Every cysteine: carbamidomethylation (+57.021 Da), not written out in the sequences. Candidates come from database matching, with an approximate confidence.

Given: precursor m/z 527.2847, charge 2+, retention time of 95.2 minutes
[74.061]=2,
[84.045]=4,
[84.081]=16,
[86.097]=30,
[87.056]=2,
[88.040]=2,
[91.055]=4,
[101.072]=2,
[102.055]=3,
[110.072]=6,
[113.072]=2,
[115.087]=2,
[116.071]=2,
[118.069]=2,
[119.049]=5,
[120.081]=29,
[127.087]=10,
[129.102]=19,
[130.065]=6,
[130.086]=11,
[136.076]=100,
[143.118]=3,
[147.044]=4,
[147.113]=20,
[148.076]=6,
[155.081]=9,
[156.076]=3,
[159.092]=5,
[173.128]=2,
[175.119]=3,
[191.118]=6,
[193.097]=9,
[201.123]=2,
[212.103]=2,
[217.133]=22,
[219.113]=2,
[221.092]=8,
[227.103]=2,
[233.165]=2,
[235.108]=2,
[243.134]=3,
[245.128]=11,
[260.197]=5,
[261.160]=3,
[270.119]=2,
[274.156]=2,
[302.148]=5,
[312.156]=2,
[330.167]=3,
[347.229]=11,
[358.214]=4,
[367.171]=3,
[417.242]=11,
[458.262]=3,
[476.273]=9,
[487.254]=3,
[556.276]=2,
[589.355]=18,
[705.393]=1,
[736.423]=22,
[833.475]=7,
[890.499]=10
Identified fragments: 147.113 y1 +K, 260.197 y2 +L, 347.229 y3 +S, 476.273 y4 +E, 589.355 y5 +L, 736.423 y6 +F, 833.475 y7 +P, 417.242 y7^2, 890.499 y8 +G, 221.092 b2 +YG, 129.102 y1-H2O, 130.086 y1-NH3, 458.262 y4-H2O, 193.097 a2, 127.087 GP-CO internal, 155.081 GP internal, 173.128 SL-CO internal, 201.123 SL internal, 217.133 PF-CO internal, 233.165 FL-CO internal, 243.134 LE internal, 245.128 PF internal, 261.160 FL internal, 302.148 GPF internal, 312.156 LES-H2O internal, 330.167 LES internal, 358.214 PFL internal, 487.254 PFLE internal, 84.045 imm. E-H2O, 84.081 imm. K-NH3, 86.097 imm. L/I, 102.055 imm. E, 120.081 imm. F, 136.076 imm. Y
Candidates:
1. YGPFLESLK - very high
Mods: none
Molecular formula: C51H76N10O14
Source protein: Amine oxidase (LOC100819571, I1J635)
Residues: 141-149
Order not fixed by the main ion series: none

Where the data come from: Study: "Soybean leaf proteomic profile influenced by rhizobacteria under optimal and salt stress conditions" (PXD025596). Derived from Glycine max. Experimental condition: material: leaf; setting: growth chamber, vermiculite; time: 28 days after planting. Digestion was done with trypsin. Data were collected on Q Exactive HF.